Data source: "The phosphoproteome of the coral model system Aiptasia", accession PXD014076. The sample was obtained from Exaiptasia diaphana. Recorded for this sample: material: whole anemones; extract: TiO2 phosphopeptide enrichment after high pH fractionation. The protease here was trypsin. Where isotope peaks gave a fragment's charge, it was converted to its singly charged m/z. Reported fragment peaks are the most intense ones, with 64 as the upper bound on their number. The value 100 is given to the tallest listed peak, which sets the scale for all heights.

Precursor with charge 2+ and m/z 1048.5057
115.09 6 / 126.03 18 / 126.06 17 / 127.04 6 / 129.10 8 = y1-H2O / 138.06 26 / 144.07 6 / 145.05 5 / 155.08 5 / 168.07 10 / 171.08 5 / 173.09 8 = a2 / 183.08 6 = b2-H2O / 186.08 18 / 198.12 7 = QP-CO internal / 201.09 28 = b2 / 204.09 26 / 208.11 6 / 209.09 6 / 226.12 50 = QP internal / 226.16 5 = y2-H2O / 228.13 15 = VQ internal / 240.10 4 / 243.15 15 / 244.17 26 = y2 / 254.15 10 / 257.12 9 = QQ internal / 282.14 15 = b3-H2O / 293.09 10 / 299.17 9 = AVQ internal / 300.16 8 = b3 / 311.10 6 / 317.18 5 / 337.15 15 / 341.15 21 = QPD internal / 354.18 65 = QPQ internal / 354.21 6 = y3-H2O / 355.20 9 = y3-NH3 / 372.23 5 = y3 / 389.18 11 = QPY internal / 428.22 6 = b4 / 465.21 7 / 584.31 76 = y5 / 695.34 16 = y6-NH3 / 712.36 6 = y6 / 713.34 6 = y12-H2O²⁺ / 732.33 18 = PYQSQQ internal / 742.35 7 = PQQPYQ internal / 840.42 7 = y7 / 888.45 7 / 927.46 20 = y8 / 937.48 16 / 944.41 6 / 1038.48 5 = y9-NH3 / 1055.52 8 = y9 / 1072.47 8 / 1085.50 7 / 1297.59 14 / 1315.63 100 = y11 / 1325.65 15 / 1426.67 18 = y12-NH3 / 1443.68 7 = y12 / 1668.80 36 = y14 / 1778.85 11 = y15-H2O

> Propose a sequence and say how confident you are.
EAVQPQQPYQSQQPDQPK
How sure: 0.99
Alternatives: none close